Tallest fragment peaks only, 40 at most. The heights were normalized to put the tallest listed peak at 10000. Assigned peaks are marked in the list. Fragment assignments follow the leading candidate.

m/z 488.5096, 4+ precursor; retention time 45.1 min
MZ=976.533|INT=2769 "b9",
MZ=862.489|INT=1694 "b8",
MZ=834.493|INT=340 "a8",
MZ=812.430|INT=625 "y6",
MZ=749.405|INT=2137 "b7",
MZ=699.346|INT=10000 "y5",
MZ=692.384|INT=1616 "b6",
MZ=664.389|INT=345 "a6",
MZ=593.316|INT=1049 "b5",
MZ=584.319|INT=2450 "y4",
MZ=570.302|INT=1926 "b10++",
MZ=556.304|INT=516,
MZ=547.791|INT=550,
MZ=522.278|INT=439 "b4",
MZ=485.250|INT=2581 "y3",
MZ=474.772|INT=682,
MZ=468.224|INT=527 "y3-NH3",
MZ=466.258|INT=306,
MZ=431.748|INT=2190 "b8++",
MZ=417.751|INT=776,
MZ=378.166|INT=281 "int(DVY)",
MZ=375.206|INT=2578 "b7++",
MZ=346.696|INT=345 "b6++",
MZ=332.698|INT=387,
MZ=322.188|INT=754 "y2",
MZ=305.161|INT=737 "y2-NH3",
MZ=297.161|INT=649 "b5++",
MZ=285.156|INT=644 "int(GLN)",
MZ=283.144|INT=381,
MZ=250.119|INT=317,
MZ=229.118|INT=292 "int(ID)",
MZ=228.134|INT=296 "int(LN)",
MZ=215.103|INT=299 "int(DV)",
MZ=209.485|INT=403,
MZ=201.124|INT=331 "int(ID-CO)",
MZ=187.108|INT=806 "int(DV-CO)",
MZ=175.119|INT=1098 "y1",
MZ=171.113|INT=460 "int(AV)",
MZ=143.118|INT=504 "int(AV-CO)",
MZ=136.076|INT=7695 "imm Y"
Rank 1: VRHEAVGLNYIDVYFR [99%]
Modifications: none | Formula: C90H135N25O24 | Precursor mass error: -1.0 ppm | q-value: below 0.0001 | Taxon: Cupriavidus necator | Measured neutral mass: 1950.009 Da | Order not shown by the fragments: V1-E4

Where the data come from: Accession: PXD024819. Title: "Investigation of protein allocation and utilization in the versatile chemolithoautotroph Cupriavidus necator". The sample under study is from Cupriavidus necator H16. Sample conditions: strain: H16 (DSM 428); genome: GCA_000009285.2; material: whole cells; setting: chemostat steady state; medium: minimal medium, ammonium limitation (fructose carbon source); dilution rate: 0.20 per hour. The peptides come from proteins digested with trypsin. Spectra were acquired by HCD fragmentation; the instrument was Q Exactive HF.